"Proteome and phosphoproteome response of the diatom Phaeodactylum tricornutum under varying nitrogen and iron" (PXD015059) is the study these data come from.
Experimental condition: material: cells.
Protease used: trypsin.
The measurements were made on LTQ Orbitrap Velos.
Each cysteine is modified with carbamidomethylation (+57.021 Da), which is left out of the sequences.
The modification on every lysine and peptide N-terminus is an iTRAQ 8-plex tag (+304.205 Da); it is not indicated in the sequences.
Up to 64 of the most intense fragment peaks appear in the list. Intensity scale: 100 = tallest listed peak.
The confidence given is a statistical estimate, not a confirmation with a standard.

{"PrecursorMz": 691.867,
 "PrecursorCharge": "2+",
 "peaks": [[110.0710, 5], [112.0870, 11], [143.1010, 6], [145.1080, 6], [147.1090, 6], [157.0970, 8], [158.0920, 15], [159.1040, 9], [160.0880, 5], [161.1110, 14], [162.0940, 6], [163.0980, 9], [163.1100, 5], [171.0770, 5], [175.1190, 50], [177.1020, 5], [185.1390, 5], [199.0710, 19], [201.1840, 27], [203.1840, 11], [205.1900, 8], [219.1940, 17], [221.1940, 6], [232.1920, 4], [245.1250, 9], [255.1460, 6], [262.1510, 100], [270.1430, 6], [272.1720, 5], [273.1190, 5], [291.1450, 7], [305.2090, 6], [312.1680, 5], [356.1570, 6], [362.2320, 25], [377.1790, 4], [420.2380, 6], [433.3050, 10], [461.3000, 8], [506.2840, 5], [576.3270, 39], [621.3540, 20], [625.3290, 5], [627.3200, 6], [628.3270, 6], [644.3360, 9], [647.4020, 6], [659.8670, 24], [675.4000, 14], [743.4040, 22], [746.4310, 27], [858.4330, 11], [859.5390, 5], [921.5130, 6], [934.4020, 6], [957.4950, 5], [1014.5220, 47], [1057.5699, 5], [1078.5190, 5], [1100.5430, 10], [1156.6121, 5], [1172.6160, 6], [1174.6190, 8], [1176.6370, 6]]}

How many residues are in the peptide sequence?
A total of 10 residues.

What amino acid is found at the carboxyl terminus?
R, arginine.

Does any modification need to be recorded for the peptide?
Yes, modified as follows: oxidation on M7.

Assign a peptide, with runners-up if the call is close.
GVDVALM[Oxidation]DSR
Reliability: 0.99
Runners-up: nothing close

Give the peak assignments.
112.0870: immonium R-17 | 158.0920: y(1)-17 | 175.1190: y(1) | 245.1250: y(2)-17 | 262.1510: y(2) | 362.2320: b(1) | 377.1790: y(3) | 433.3050: a(2) | 461.3000: b(2) | 576.3270: b(3) | 644.3360: y(6)-64 | 647.4020: a(4) | 659.8670: precursor-64^2 | 675.4000: b(4) | 743.4040: y(7)-64 | 746.4310: b(5) | 858.4330: y(8)-64 | 957.4950: y(9)-64

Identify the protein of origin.
Uncharacterized protein (PTTT1_LOCUS14864, A0A8J9X570), residues 36 to 45.

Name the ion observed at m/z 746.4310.
The peak at m/z 746.4310 comes from b(5), that is, the first 5 residues (GVDVA), charge 1+.

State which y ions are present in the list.
y1, y2 and y3.